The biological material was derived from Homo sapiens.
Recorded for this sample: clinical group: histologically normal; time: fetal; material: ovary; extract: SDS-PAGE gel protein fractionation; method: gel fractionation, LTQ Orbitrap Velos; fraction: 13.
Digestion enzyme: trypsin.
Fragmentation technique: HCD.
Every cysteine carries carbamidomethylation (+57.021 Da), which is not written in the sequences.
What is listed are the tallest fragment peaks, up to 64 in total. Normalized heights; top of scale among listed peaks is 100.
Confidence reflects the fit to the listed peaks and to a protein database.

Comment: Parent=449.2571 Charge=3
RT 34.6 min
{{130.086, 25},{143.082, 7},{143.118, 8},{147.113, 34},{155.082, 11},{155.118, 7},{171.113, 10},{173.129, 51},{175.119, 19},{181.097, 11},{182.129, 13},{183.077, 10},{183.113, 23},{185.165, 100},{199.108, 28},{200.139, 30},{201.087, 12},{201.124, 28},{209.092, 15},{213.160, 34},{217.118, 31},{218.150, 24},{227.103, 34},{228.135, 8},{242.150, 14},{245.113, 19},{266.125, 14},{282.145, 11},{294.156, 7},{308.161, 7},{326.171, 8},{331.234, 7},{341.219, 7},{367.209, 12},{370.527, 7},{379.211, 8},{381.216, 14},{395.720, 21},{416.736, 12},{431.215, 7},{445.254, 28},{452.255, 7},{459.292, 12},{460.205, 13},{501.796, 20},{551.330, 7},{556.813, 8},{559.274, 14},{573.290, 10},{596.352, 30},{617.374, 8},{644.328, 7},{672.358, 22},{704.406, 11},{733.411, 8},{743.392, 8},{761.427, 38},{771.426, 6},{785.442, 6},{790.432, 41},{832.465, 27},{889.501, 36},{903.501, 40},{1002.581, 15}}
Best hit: [Acetyl]-TTVIVGHHQLAK 99%
PTMs: acetylation on the N-terminus | Formula: C60H100N18O17 | Intensity explained: 43% | Cleavages seen: 10 of 11 | Order taken from the database: T1-T2
Interpreted peaks: 130.086 = y1-NH3, 147.113 = y1, 200.139 = y2-H2O, 201.124 = y2-NH3, 217.118 = a2, 218.150 = y2, 227.103 = b2-H2O, 245.113 = b2, 294.156 = internal VGH, 326.171 = b3-H2O, 331.234 = y3, 367.209 = y6 2+, 379.211 = internal HQL, 395.720 = y7 2+, 431.215 = internal VGHH, 445.254 = y8 2+, 459.292 = y4, 460.205 = internal GHHQ, 501.796 = y9 2+, 551.330 = y10 2+, 596.352 = y5, 733.411 = y6, 790.432 = y7, 889.501 = y8, 1002.581 = y9